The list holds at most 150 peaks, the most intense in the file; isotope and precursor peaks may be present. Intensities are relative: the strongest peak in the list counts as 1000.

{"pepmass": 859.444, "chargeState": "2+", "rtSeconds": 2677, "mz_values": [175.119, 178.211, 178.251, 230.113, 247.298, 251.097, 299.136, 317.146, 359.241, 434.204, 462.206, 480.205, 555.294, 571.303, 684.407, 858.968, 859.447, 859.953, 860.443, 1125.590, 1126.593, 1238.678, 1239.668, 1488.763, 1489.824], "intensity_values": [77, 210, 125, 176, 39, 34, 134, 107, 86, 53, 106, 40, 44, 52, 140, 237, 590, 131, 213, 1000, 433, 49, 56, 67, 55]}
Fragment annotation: 175.119 y1 +R; 359.241 y3 +AL; 684.407 y6 +IPD; 1125.590 y11; 1238.678 y12 +I; 1488.763 y14 +SY; 230.113 b2 +TQ; 317.146 b3 +S; 480.205 b4 +Y; 299.136 b3-H2O; 462.206 b4-H2O; 859.447 parent(2+); 859.953 parent(2+)+i; 1126.593 y11+i
Best hit: TQSYIPASADIPDALR
Reliability: 0.90
Runners-up: n/a
Modified residues: none | Molecular formula: C75H120N20O26 | Calculated mass: 1716.8683 Da | Matched intensity: 74% | Protein: Uncharacterized protein (I4F81_011547, A0ACC3CG51) | Protein positions: 74-89 | Order not shown by the fragments: T1-Q2, P6-D10, I11-D13, A14-L15

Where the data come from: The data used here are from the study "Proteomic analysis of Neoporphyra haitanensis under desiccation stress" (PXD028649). Sample species: Pyropia haitanensis. The sample: material: thalli; treatment: desiccation to 5% relative water content. The proteins underwent trypsin digestion. Acquired on Orbitrap Fusion Lumos with HCD.